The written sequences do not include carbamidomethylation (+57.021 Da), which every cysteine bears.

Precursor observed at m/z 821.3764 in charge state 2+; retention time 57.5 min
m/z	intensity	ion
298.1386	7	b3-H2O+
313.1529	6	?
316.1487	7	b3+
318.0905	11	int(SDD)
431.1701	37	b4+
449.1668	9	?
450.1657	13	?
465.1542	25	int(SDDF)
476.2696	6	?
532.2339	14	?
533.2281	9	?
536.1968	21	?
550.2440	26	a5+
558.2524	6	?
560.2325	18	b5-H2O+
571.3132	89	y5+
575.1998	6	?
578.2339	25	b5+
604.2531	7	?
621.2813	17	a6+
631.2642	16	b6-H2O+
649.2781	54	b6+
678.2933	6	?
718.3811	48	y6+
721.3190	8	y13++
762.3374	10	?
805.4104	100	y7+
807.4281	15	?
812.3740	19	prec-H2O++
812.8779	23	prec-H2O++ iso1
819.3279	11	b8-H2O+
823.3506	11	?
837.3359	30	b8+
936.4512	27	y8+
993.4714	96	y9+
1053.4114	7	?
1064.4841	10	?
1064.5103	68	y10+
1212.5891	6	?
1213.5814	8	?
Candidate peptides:
* LSDDFAGMSFPEVAR (99%)
Modifications: none
Calculated mass: 1640.7505 Da
Precursor error: -7.4 ppm
Bond coverage: 9 of 14
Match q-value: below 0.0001
Measured neutral mass: 1640.738 Da

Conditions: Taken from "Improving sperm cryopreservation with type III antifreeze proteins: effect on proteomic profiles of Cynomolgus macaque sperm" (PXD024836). Sample conditions: organism: Macaca fascicularis; material: sperm. The proteins had been digested by trypsin. Data acquired on timsTOF Pro.